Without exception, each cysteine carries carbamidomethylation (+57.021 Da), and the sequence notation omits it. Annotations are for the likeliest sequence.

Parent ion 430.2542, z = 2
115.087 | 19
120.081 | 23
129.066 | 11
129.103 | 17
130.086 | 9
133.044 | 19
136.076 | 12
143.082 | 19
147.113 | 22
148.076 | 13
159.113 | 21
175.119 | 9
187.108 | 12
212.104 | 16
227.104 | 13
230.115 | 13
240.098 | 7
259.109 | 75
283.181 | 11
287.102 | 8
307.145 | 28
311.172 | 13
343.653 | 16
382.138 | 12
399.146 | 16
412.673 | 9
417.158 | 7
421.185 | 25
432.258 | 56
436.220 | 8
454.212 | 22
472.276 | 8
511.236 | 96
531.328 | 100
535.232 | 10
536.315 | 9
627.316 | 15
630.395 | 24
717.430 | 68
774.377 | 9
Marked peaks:
y1 +R: 175.119
y4 +SVA: 432.258
y5 +V: 531.328
y6 +V: 630.395
y7 +S: 717.430
b2 +AA: 143.082
b3 +S: 230.115
b3-H2O: 212.104
b4-H2O: 311.172
a2: 115.087
Shortlist: {"AASVVSVAR": "99%"}
Monoisotopic mass: 858.4923 Da
Mass error: +1.8 ppm
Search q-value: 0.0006
Measured neutral mass: 858.494 Da
Residues the ladder does not order: S6-A8

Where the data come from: The proteins had been digested by trypsin. The instrument was Orbitrap Fusion Lumos, and the fragmentation method was HCD.